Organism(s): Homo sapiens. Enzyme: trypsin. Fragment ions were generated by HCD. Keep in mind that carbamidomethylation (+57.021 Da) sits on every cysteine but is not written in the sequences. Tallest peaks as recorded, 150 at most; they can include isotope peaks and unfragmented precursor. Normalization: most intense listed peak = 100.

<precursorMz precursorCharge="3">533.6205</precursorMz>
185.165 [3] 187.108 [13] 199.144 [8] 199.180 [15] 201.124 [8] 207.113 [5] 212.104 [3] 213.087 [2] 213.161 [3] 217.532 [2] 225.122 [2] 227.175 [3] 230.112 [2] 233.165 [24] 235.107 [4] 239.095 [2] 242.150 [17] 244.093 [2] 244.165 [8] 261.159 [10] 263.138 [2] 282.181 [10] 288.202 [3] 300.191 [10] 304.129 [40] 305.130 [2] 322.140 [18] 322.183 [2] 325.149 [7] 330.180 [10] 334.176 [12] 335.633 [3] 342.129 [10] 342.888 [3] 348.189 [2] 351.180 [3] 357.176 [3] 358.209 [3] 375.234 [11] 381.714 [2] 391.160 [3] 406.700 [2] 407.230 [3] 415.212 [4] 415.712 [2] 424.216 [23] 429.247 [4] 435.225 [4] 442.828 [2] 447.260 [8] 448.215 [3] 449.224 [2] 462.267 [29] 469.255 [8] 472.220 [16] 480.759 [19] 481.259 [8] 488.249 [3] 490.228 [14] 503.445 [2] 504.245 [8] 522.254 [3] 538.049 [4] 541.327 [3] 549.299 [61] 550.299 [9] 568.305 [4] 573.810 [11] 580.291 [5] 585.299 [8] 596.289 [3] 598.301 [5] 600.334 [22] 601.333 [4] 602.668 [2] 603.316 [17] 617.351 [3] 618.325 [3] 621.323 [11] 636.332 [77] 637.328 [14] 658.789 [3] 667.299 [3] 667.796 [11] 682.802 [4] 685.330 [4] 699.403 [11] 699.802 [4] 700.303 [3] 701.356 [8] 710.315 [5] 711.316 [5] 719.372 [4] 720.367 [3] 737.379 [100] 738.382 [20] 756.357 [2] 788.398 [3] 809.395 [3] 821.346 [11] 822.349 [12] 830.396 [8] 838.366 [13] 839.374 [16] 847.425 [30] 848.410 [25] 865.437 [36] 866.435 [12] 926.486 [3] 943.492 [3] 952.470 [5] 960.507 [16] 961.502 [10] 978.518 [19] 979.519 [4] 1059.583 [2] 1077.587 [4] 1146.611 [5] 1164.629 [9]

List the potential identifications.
{"SSFISVLQTSSSSLR": "99%"}

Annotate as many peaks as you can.
185.165: internal VL-CO, 187.108: internal SV, 201.124: internal IS, 207.113: internal SF-CO, 212.104: internal QT-H2O, 213.161: internal VL, 230.112: internal QT, 233.165: internal FI-CO, 235.107: internal SF, 242.150: internal LQ, 261.159: internal FI, 282.181: internal ISV-H2O, 288.202: y2+, 300.191: internal ISV, 304.129: b3-H2O+, 305.130: b3-H2O+ 13C, 322.140: b3+, 330.180: internal SFI-H2O, 348.189: internal SFI, 358.209: y3-NH3+, 375.234: y3+, 407.230: a4+, 424.216: y8-H2O++, 435.225: b4+, 447.260: internal FISV, 462.267: y4+, 480.759: y9-H2O++, 481.259: y9-H2O++ 13C, 504.245: b5-H2O+, 522.254: b5+, 549.299: y5+, 550.299: y5+ 13C, 573.810: y11-H2O++, 603.316: b6-H2O+, 618.325: y6-H2O+, 621.323: b6+, 636.332: y6+, 719.372: y7-H2O+, 737.379: y7+, 738.382: y7+ 13C, 847.425: y8-H2O+, 848.410: y8-NH3+, 865.437: y8+, 866.435: y8+ 13C, 960.507: y9-H2O+, 961.502: y9-H2O+ 13C, 978.518: y9+, 979.519: y9+ 13C, 1059.583: y10-H2O+, 1077.587: y10+, 1146.611: y11-H2O+, 1164.629: y11+

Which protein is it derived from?
CD82 antigen (CD82, P27701), residues 39 to 53.

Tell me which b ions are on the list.
b3, b4, b5 and b6.

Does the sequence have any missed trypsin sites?
No missed cleavages.